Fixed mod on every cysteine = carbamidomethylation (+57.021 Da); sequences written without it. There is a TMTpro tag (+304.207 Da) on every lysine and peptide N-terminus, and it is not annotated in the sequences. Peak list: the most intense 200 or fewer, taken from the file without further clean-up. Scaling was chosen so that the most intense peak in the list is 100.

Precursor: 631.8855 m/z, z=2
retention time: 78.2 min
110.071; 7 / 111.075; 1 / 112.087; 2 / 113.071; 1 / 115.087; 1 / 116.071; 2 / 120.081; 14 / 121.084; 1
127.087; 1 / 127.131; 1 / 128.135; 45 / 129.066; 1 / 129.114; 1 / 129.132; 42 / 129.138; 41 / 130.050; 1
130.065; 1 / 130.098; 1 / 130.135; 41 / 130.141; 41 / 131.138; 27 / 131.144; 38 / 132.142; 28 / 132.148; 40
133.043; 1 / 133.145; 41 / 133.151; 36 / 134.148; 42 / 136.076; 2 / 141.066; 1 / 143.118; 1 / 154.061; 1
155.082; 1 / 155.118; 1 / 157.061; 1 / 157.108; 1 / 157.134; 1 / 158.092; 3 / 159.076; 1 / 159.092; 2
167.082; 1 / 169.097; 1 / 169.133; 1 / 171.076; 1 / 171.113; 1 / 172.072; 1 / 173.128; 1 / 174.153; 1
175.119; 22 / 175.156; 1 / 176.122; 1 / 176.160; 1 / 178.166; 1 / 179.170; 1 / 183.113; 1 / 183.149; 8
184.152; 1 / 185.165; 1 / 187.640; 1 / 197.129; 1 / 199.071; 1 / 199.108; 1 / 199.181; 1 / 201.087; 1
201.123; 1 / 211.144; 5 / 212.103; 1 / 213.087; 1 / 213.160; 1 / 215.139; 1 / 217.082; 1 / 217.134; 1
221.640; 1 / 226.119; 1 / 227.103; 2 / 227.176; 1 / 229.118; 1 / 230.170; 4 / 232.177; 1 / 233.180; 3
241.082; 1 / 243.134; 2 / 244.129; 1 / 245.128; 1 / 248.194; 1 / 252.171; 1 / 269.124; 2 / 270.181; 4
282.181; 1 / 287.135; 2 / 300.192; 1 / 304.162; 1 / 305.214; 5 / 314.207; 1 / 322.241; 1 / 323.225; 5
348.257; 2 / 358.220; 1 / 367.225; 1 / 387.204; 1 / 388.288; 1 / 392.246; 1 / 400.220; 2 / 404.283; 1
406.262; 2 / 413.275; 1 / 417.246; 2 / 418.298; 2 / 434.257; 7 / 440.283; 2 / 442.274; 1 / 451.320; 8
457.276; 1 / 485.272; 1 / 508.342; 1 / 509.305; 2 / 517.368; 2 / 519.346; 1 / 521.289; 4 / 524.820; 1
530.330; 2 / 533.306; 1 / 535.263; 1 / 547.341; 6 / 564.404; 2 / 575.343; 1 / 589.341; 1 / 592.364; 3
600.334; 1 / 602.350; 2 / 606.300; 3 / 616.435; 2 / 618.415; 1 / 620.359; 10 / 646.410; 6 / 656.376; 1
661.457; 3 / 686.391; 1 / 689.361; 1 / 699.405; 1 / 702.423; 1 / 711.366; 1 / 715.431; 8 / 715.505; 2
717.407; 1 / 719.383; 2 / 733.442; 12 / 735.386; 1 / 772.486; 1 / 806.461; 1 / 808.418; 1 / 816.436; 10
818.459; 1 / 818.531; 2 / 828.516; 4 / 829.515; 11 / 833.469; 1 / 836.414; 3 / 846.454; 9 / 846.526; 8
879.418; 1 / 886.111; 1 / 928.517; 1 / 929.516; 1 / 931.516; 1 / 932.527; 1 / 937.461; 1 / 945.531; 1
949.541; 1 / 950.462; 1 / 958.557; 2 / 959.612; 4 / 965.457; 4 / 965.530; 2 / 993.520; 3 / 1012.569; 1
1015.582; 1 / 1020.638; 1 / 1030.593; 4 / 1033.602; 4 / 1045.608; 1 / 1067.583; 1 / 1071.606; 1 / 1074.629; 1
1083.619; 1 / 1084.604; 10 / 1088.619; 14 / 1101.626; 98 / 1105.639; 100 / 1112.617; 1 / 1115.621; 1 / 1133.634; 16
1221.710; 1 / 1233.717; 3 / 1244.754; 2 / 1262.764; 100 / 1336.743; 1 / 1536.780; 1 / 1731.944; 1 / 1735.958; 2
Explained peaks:
175.119  y1 +R
304.162  y2 +E
417.246  y3 +L
530.330  y4 +L
829.515  y7 +LVS
434.257  b1 +E
547.341  b2 +L
646.410  b3 +V
733.442  b4 +S
846.526  b5 +L
959.612  b6 +L
157.108  y1-H2O
158.092  y1-NH3
287.135  y2-NH3
400.220  y3-NH3
600.334  y5-NH3
699.405  y6-NH3
715.431  b4-H2O
828.516  b5-H2O
406.262  a1
519.346  a2
618.415  a3
818.531  a5
1262.764  precursor
112.087  immonium R-NH3
129.114  immonium R
305.214  intact tag
127.131  tag reporter
128.135  tag reporter
129.132  tag reporter
129.138  tag reporter
130.135  tag reporter
130.141  tag reporter
131.138  tag reporter
131.144  tag reporter
132.142  tag reporter
132.148  tag reporter
133.145  tag reporter
133.151  tag reporter
134.148  tag reporter
176.122  y1 13C
Sequence: ELVSLLER - near certain
PTMs: only the fixed ones
Chemical formula: C50[13C]7H100N12[15N]2O17
Calculated mass: 1261.7566 Da
Explained intensity: 59%
Observed mass: 1261.756 Da
Order taken from the database: none

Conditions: Sampled organism(s): Rattus norvegicus. The digest was prepared with trypsin. Spectra were acquired on Q Exactive HF.